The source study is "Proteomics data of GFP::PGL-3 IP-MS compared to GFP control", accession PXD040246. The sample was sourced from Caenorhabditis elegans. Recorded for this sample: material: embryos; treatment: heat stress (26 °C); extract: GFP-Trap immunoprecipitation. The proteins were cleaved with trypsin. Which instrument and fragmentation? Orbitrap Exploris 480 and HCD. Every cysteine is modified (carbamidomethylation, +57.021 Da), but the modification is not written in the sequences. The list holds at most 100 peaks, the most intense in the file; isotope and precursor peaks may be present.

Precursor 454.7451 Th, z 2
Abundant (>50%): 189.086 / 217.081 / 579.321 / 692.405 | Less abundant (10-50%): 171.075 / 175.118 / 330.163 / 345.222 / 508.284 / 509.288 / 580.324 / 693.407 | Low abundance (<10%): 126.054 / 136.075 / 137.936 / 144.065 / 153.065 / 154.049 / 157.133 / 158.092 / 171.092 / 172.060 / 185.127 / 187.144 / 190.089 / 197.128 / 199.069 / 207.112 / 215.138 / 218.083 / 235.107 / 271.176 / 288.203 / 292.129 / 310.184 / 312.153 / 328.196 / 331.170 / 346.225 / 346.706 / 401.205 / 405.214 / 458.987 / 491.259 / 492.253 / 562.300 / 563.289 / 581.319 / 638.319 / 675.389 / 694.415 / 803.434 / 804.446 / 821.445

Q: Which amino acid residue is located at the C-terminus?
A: The residue is arginine (R).

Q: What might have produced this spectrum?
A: SEIAYGLR
Est. probability: 0.99

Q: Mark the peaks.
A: 579.321 [y5], 692.405 [y6], 217.081 [b2], 189.086 [a2], 508.284 [y4], 693.407 [y6 M+1], 580.324 [y5 M+1], 345.222 [y3], 509.288 [y4 M+1], 330.163 [b3], 175.118 [y1], 185.127 [internal-IA], 157.133 [internal-IA-CO], 218.083 [b2 M+1], 136.075 [imm Y], 328.196 [y3-NH3], 491.259 [y4-NH3], 190.089 [a2 M+1], 158.092 [y1-NH3], 562.300 [y5-NH3], 803.434 [y7-H2O], 331.170 [b3 M+1], 401.205 [b4], 292.129 [internal-AYG], 199.069 [b2-H2O], 694.415 [y6 M+2], 346.706 [y6++], 288.203 [y2], 346.225 [y3 M+1], 235.107 [internal-AY], 207.112 [internal-AY-CO], 821.445 [y7], 312.153 [b3-H2O], 271.176 [y2-NH3]

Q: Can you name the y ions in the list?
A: y1, y2, y3, y4, y5, y6 and y7.

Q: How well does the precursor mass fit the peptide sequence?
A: The m/z calculates to 454.7454, so the error is -0.8 ppm.